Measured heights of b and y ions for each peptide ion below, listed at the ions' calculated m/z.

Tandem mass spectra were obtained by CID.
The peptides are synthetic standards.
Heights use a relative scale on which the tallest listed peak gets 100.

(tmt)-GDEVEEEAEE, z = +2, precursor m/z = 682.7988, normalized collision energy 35
277.1030 <9> "y2";
287.1917 <6> "b1";
348.1401 <11> "y3";
402.2186 <11> "b2";
477.1827 <11> "y4";
531.2612 <14> "b3";
606.2253 <14> "y5";
630.3297 <66> "b4";
735.2679 <9> "y6";
759.3722 <26> "b5";
834.3364 <6> "y7";
888.4148 <40> "b6";
1017.4574 <100> "b7";
1088.4945 <60> "b8";
1217.5371 <20> "b9"

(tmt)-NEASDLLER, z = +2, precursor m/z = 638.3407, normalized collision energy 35
304.1616 <1> "y2";
344.2131 <6> "b1";
417.2456 <2> "y3";
473.2557 <17> "b2";
530.3297 <100> "y4";
544.2928 <6> "b3";
631.3249 <2> "b4";
645.3566 <1> "y5";
732.3887 <3> "y6";
746.3518 <98> "b5";
803.4258 <17> "y7";
859.4359 <18> "b6";
932.4683 <5> "y8";
972.5200 <15> "b7";
1101.5625 <21> "b8"

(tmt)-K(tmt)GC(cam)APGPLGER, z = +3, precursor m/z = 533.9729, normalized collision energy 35
175.1190 <10> "y1";
286.1635 <2> "y5++";
294.2177 <2> "b1++";
322.7284 <3> "b2++";
361.1830 <2> "y3";
363.2007 <5> "y7++";
402.7437 <27> "b3++";
438.2623 <35> "b4++";
474.2671 <2> "y4";
486.7887 <3> "b5++";
507.2453 <3> "y10++";
515.2994 <48> "b6++";
563.8258 <5> "b7++";
571.3198 <8> "y5";
587.4281 <2> "b1";
620.3679 <45> "b8++";
628.3413 <10> "y6";
644.4496 <1> "b2";
648.8785 <38> "b9++";
713.3998 <100> "b10++";
725.3940 <42> "y7";
796.4312 <8> "y8";
804.4802 <1> "b3";
875.5173 <10> "b4";
956.4619 <1> "y9";
1013.4833 <6> "y10";
1029.5916 <1> "b6"